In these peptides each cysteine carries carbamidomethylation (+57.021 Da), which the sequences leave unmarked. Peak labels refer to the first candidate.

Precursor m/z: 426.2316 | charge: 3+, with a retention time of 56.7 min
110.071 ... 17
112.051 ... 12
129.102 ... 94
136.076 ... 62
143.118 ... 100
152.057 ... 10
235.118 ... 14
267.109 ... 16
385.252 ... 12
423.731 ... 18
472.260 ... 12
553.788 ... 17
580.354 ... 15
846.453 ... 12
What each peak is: 580.354 y5; 846.453 y7; 423.731 y7^2; 472.260 y8^2; 553.788 y9^2; 129.102 y1-18; 143.118 a2; 235.118 internal-PH; 267.109 internal-HE; 110.071 imm H; 136.076 imm Y
Possible identities:
- GIYPHEPAHKK 0.90
Modifications: none; Elemental formula: C59H89N17O15; Mass error: +0.4 ppm; Matched intensity: 92%; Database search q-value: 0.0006; From protein: Pescadillo homolog (lpd-7, Q95Y89); Protein positions: 42-52; Species: Caenorhabditis elegans; Neutral mass: 1275.673 Da

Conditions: The sample is from Caenorhabditis elegans. Young adult worms sonicated in PTS buffer; biotinylated proteins enriched on streptavidin agarose; reduced, alkylated, trypsin digested, detergent removed, C18 desalted. The proteins were cleaved with trypsin. Setup: Q Exactive HF, HCD.